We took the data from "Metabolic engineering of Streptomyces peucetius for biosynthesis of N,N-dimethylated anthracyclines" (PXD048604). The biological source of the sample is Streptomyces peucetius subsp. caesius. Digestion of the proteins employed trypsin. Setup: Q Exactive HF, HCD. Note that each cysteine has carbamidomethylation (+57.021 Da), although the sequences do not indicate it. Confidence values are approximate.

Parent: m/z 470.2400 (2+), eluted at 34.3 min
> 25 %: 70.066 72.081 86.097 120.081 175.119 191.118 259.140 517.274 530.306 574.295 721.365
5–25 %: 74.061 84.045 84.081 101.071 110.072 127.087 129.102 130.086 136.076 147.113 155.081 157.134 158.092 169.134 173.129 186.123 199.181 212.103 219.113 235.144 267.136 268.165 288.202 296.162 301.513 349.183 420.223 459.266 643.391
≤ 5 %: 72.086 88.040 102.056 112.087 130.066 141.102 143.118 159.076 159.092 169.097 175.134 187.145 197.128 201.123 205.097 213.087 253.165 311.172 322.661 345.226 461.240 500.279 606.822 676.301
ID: AFFGPASSR
How sure: 0.99
Formula: C43H62N12O12
Calculated mass: 938.4610 Da
Mass error: +4.7 ppm
From protein: DNA polymerase III subunit gamma/tau (dnaX, A0ABY6I7Y9)
Location: 113-121
Taxon: Streptomyces peucetius
Peak assignments:
120.081	immonium F
191.118	a2
70.066	immonium P
574.295	y6
259.140	y5(2+)
175.119	y1
721.365	y7
517.274	y5
219.113	b2
420.223	y4
155.081	GP internal
127.087	GP-28 internal
349.183	y3
158.092	y1-17
205.097	FG internal
159.076	AS internal
169.097	PA internal
141.102	PA-28 internal
112.087	immonium R-17